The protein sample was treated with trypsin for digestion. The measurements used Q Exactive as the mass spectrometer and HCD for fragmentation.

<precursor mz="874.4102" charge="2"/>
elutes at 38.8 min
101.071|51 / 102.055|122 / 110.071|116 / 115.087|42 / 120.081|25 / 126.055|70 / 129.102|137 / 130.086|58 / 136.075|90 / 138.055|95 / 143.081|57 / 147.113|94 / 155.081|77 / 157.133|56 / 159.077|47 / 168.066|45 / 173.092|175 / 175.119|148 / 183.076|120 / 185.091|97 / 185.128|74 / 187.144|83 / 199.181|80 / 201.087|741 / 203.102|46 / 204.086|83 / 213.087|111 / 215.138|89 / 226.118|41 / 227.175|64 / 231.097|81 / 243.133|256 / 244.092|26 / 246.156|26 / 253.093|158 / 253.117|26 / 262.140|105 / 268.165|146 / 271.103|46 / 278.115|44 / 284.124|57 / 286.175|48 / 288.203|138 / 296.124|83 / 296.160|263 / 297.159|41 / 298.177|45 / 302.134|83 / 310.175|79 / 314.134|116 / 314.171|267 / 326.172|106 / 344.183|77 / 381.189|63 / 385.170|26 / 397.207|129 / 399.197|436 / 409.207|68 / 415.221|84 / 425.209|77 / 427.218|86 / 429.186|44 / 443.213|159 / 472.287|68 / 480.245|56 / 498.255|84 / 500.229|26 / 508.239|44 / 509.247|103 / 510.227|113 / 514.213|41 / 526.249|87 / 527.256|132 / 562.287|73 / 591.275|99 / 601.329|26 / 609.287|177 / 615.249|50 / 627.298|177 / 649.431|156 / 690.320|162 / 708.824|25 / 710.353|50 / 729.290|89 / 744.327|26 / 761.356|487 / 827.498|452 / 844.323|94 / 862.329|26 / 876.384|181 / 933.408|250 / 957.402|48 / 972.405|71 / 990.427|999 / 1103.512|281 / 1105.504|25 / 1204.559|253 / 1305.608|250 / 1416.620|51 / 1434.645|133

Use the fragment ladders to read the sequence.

The precursor at m/z 874.4102 with charge 2+ has a neutral mass of 1746.806 Da.

The y-ion series, read from the C-terminus, with a start of 19.018 (water plus a proton):
y1 147.113: +128.095 = K
y2 262.140: +115.027 = D
y3 399.197: +137.057 = H
y4 527.256: +128.059 = Q
y5 690.320: +163.064 = Y
y6 761.356: +71.036 = A
y7 876.384: +115.028 = a mass that would fit D
y8 933.408: +57.024 = G
y9 990.427: +57.019 = G
y10 1103.512: +113.085 = L/I
y11 1204.559: +101.047 = T
y12 1305.608: +101.049 = T
y13 1434.645: +129.037 = E
The whole peptide (MH+) lies 313.17 above the last y ion, matching a gap that this step does not resolve

b ions read from the N-terminal end; the starting point is a proton (1.007):
b2 201.087: +200.080 = possibly A + E, or C + P
b3 314.171: +113.084 = L/I
b4 443.213: +129.042 = E

These singly charged ions give only part of the sequence: <200.080>LETTLGG<115.028>AYQHDK. L stands for leucine or isoleucine, which have the same mass.

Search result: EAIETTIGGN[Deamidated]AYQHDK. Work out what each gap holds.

The gap of 200.080 is EA, calculated 200.080.
The gap of 115.028 is N[Deamidated], calculated 115.027.
The peptide's calculated mass is 1746.806 Da.

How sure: firm
Annotation:
m/z 990.427: y9
m/z 201.087: b2
m/z 761.356: y6
m/z 399.197: y3
m/z 1103.512: y10
m/z 314.171: b3
m/z 296.160: b3-H2O
m/z 243.133: int. IE
m/z 1204.559: y11
m/z 1305.608: y12
m/z 933.408: y8
m/z 876.384: y7
m/z 627.298: b6-H2O
m/z 173.092: a2
m/z 690.320: y5
m/z 443.213: b4
m/z 253.093: int. HD
m/z 129.102: y1-H2O
m/z 1434.645: y13
m/z 527.256: y4
m/z 102.055: a1
m/z 183.076: b2-H2O
m/z 110.071: H immonium
m/z 510.227: y4-NH3
m/z 213.087: int. ET-H2O
m/z 326.172: int. IET-H2O
m/z 262.140: y2
m/z 509.247: y4-H2O
m/z 185.091: int. TT-H2O
m/z 147.113: y1
m/z 136.075: Y immonium
m/z 215.138: int. TI
m/z 526.249: b5-H2O
m/z 415.221: a4
m/z 187.144: int. TI-CO
m/z 231.097: int. ET
m/z 344.183: int. IET
m/z 185.128: int. AI
m/z 381.189: y3-H2O
m/z 130.086: y1-NH3
m/z 157.133: int. AI-CO
m/z 101.071: Q immonium
m/z 286.175: a3
m/z 203.102: int. TT
m/z 429.186: int. YQH
m/z 744.327: y6-NH3
m/z 244.092: int. GN[Deamidated]A
m/z 708.824: y13-H2O^2